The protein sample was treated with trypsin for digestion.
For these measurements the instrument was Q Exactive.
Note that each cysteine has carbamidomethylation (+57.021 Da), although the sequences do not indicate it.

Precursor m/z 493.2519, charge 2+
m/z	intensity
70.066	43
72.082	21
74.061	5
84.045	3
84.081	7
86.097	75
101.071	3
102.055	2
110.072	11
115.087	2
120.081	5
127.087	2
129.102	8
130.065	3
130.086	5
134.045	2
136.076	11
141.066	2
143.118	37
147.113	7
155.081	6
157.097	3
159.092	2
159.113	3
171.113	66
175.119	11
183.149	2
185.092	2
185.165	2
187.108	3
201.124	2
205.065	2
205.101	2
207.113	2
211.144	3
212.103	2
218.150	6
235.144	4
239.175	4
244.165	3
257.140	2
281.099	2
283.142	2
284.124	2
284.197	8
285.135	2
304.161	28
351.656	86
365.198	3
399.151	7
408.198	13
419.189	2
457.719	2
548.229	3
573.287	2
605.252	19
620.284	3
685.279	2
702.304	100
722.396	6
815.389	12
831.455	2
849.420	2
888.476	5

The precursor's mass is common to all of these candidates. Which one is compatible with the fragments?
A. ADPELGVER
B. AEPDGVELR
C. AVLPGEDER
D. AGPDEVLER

Final answer: C, AVLPGEDER.

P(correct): 99%
Fragment assignments: 70.066 imm. P, 72.082 imm. V, 84.045 imm. E-H2O, 86.097 imm. L/I, 102.055 imm. E, 127.087 internal PG-CO, 143.118 a2, 155.081 internal PG, 171.113 b2, 175.119 y1, 183.149 internal LP-CO, 211.144 internal LP, 284.124 internal PGE, 284.197 b3, 304.161 y2, 351.656 y6²⁺, 399.151 internal PGED, 408.198 y7²⁺, 419.189 y3, 548.229 y4, 605.252 y5, 685.279 y6-NH3, 702.304 y6, 815.389 y7